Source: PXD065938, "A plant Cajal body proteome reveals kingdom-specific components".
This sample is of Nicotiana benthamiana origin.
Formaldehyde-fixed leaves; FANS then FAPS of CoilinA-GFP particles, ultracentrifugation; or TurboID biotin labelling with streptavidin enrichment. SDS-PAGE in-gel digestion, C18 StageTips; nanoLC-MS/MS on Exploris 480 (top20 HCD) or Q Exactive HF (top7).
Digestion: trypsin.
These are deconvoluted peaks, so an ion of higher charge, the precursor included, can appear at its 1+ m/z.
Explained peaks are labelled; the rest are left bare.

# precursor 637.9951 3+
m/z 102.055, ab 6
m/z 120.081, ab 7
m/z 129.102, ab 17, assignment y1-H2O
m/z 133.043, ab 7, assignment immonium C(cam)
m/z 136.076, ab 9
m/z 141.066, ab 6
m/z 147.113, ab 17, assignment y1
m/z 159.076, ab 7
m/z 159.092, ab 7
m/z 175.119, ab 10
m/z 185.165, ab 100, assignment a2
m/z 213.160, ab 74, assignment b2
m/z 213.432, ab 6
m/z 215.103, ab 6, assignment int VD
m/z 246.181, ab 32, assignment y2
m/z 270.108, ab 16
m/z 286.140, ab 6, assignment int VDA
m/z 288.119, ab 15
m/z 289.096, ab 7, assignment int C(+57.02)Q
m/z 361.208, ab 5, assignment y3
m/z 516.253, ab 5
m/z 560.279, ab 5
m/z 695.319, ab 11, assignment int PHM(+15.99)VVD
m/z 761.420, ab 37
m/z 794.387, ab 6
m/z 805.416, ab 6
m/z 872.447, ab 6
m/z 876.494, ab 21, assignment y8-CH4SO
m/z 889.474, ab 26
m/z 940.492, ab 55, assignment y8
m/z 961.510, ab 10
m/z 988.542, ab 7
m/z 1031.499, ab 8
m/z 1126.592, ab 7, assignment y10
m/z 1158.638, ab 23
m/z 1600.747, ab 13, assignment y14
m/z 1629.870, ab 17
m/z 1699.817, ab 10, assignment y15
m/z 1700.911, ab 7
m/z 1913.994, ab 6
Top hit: VLVDAC(+57.02)QSVPHM(+15.99)VVDVK - 90%
Intensity explained: 60%
Backbone bonds with an ion: 7 of 16
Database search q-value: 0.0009
Neutral mass: 1910.963 Da